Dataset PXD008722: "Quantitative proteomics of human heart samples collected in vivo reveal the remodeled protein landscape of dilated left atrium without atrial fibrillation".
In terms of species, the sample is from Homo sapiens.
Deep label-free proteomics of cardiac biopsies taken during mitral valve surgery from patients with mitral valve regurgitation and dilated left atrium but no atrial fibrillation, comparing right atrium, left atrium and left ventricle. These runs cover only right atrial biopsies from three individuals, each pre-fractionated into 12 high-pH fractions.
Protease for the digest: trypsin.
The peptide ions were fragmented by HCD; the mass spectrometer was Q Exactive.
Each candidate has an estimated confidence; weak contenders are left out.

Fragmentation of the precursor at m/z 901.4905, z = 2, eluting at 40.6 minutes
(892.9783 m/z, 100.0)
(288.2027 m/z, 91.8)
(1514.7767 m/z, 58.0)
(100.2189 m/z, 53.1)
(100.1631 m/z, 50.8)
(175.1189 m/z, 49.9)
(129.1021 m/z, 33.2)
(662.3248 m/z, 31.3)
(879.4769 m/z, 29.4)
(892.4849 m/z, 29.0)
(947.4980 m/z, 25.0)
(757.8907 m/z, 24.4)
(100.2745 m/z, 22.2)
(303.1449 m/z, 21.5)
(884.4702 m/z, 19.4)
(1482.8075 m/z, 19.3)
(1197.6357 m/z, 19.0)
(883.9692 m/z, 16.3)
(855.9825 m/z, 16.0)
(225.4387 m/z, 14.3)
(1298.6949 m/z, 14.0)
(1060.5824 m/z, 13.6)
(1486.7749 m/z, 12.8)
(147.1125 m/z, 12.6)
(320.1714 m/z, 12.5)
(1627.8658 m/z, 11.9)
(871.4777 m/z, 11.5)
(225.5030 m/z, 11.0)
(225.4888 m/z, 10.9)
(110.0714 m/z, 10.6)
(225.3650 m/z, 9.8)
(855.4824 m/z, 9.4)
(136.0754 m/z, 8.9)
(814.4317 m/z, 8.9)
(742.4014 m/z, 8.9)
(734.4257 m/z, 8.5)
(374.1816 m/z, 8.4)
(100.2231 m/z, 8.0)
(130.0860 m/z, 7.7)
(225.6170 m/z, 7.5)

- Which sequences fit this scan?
  YRALTHLGIC(cam)SLEIR
Probability: 99%

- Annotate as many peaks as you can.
  110.0714 (Imm-H) | 136.0754 (Imm-Y) | 175.1189 (y1) | 288.2027 (y2) | 303.1449 (b2-NH3) | 320.1714 (b2) | 374.1816 (b3-NH3) | 742.4014 (b6) | 757.8907 (b13^2) | 814.4317 (b14^2) | 855.4824 (b7) | 892.4849 (precursor-H2O^2) | 892.9783 (precursor-NH3^2) | 947.4980 (y8) | 1060.5824 (y9) | 1197.6357 (y10) | 1298.6949 (y11) | 1482.8075 (y13) | 1486.7749 (a13) | 1514.7767 (b13) | 1627.8658 (b14)

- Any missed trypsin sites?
  The sequence shows 1: after R2.

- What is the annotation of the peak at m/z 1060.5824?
  m/z 1060.5824 represents y9, namely the last 9 residues (LGICSLEIR), charge 1+.

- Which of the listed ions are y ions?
  y1, y2, y8, y9, y10, y11 and y13.